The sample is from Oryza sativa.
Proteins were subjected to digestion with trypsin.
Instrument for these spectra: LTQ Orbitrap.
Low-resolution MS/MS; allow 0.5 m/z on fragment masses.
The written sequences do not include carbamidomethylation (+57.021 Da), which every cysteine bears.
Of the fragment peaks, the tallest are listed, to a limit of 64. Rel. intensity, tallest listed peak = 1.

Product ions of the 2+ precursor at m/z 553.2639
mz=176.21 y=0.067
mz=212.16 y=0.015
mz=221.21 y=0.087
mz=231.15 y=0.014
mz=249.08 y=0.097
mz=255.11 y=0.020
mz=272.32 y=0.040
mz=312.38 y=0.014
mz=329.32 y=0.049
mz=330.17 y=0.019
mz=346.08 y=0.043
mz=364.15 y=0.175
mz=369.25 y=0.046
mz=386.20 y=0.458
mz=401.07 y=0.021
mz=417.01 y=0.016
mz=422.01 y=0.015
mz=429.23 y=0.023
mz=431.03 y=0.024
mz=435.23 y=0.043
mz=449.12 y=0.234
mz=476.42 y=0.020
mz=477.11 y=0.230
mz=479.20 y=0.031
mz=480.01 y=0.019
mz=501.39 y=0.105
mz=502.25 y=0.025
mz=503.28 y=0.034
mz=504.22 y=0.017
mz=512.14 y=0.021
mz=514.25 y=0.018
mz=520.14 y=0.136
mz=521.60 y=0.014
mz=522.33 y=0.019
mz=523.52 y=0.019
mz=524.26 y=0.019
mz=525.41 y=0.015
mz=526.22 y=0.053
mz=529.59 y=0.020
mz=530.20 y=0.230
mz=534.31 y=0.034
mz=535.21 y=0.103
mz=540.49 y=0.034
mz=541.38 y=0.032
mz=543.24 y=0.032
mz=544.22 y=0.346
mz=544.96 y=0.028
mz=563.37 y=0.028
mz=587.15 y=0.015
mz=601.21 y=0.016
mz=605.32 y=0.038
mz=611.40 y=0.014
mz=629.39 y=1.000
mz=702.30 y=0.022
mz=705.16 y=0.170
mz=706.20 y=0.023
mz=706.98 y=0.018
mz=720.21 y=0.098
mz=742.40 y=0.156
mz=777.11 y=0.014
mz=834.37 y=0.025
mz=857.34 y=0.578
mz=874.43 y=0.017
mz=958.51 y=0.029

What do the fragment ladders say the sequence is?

Precursor record: m/z 553.2639 | charge 2+ | neutral mass 1104.513 Da.

y ladder from the C-terminus, baseline water + proton = 19.018:
y2 272.32: +253.30 = possibly P + R (order not shown)
y3 329.32: +57.00 = G
y4 386.20: +56.88 = G
y5 501.39: +115.19 = D
y 629.39: +128.00 = possibly K/Q, or A + G (order not shown)
y 742.40: +113.01 = L/I
y 857.34: +114.94 = D
y 958.51: +101.17 = T
Going from the last y ion to the whole peptide (MH+): 147.01 = F

b ladder as read from the N-terminus, with a proton (1.007) as the base:
b2 249.08: +248.07 = possibly F + T, or M(+15.99) + T (order not shown)
b3 364.15: +115.07 = D
b4 477.11: +112.96 = L/I
b 605.32: +128.21 = possibly K/Q, or A + G (order not shown)
b 720.21: +114.89 = D
b 834.37: +114.16 = perhaps N, or G + G
Gap between the last b ion and the whole peptide (MH+, less water): 253.14 = possibly P + R (order not shown)

Putting the steps together: FTDL{128.21}DGG{253.30}. This is not a full sequence. Mass does not tell L from I, so L stands for either.

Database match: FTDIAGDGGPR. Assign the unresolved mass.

128.21 Da is AG, whose residues add up to 128.059.
253.30 Da is PR, whose residues add up to 253.154.
Total: 1104.520 Da calculated, 1104.513 Da from the precursor.

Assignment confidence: 0.99
Annotated peaks:
  221.21 a2
  249.08 b2
  272.32 y2
  329.32 y3
  346.08 b3-H2O
  364.15 b3
  369.25 y4-NH3
  386.20 y4
  429.23 y9(2+)
  449.12 a4
  477.11 b4
  501.39 y5
  502.25 y5 M+1
  530.20 b5-H2O
  544.22 prec-H2O(2+)
  605.32 b6
  629.39 y7
  702.30 b7-H2O
  720.21 b7
  742.40 y8
  834.37 b9
  857.34 y9
  958.51 y10